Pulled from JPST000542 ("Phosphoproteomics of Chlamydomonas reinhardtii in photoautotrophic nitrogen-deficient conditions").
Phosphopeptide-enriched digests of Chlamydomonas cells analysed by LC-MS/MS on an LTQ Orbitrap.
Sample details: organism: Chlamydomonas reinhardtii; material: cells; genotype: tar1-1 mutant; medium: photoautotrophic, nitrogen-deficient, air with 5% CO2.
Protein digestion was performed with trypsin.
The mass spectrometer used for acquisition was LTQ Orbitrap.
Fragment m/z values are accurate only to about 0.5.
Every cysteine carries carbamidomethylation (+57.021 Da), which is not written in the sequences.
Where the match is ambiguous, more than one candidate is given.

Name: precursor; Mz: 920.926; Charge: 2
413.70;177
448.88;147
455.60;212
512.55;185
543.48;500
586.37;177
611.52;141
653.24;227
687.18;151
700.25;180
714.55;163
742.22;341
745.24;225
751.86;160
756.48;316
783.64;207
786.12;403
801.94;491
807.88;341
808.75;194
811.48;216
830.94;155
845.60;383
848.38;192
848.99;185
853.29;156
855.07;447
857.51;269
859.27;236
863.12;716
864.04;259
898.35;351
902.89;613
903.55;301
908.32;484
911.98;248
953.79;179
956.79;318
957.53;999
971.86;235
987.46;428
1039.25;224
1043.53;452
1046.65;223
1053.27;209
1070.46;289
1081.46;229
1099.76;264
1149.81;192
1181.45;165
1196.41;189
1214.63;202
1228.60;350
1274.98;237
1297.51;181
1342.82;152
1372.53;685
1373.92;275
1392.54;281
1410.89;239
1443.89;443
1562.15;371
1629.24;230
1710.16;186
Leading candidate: VLGQAGSSALSQNQS(+79.97)GEK
How sure: 98%
Next best: none
Formula: C71H122N23O32P | Calculated mass: 1839.8364 Da | Share of listed intensity explained: 28% | Precursor neutral mass: 1839.837 Da | Order taken from the database: V1-Q4, G6-S7, S11-Q12, N13-K18
Labelled peaks:
mz,ion
957.53,y_8
1372.53,y_13
1043.53,y_10-H3PO4
1443.89,y_14
1228.60,y_11
742.22,y_6
1070.46,y_9
1099.76,b_12
911.98,precursor-H2O++
1410.89,b_15-H3PO4
859.27,y_8-H3PO4
1081.46,b_12-H2O
1297.51,y_12-H2O
700.25,b_8
853.29,y_7-NH3